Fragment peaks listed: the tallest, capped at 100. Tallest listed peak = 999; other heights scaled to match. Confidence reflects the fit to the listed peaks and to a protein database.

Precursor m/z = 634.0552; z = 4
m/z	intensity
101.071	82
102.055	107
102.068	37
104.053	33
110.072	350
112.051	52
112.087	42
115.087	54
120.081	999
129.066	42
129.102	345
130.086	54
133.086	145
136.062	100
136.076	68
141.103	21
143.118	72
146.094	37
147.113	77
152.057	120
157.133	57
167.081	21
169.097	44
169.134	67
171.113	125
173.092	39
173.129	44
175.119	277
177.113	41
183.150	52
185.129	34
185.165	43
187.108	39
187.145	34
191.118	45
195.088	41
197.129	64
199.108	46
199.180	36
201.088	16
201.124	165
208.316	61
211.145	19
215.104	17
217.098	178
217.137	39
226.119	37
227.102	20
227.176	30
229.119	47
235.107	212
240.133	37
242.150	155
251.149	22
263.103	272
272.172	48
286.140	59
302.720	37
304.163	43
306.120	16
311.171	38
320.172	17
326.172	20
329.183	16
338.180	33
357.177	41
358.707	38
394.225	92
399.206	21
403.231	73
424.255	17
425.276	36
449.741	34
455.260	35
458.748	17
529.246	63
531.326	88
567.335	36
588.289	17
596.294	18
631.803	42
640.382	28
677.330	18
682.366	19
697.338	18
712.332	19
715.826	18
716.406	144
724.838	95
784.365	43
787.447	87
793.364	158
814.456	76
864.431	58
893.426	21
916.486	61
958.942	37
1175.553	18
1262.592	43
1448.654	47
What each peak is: {"175.119": "y1 +R", "304.163": "y2 +E", "403.231": "y3 +V", "531.326": "y4 +K", "716.406": "y6 +GQ", "358.707": "y6++", "787.447": "y7 +A", "394.225": "y7++", "916.486": "y8 +E", "458.748": "y8++", "588.289": "y11++ +GSD", "1262.592": "y12 +S", "631.803": "y12++", "1448.654": "y14 +GE", "724.838": "y14++", "793.364": "y15++ +H", "529.246": "y15+++", "893.426": "y17++ +SL", "958.942": "y18++ +M", "677.330": "y19+++ +L", "263.103": "b2 +FD", "449.741": "y8-H2O++", "715.826": "y14-H2O++", "784.365": "y15-H2O++", "235.107": "a2", "129.066": "internal GA", "143.118": "internal LG-CO", "157.133": "internal AL-CO", "171.113": "internal LG", "173.092": "internal EA-CO", "173.129": "internal SL-CO", "185.129": "internal AL", "195.088": "internal HG", "201.088": "internal EA", "201.124": "internal SL", "229.119": "internal DL", "242.150": "internal LGA", "251.149": "internal LH", "286.140": "internal DLG", "320.172": "internal SLH-H2O", "338.180": "internal SLH", "357.177": "internal DLGA", "101.071": "immonium Q", "102.055": "immonium E", "104.053": "immonium M", "110.072": "immonium H", "112.087": "immonium R-NH3", "120.081": "immonium F"}
Sequences that fit:
1) FDLGALMSLHGESGSDEAGQKVER [0.99]
Mods: none
Monoisotopic mass: 2532.1915 Da
Matched intensity: 64%
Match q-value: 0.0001
Protein: Small ribosomal subunit protein eS1 (rps1, Q871N9)
Position in protein: 223-246
Precursor neutral mass: 2532.192 Da

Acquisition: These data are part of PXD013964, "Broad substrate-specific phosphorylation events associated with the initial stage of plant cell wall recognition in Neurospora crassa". Organism of origin: Neurospora crassa. The sample: strain: FGSC 2489; genotype: wild type; medium: Vogel's salts, pre-grown on 2% sucrose; treatment: D-glucose; dose: 2 mM; time: 2 minute; extract: IMAC phosphopeptide enrichment. Peptides were produced with trypsin as the protease. The measurements were made on Q Exactive.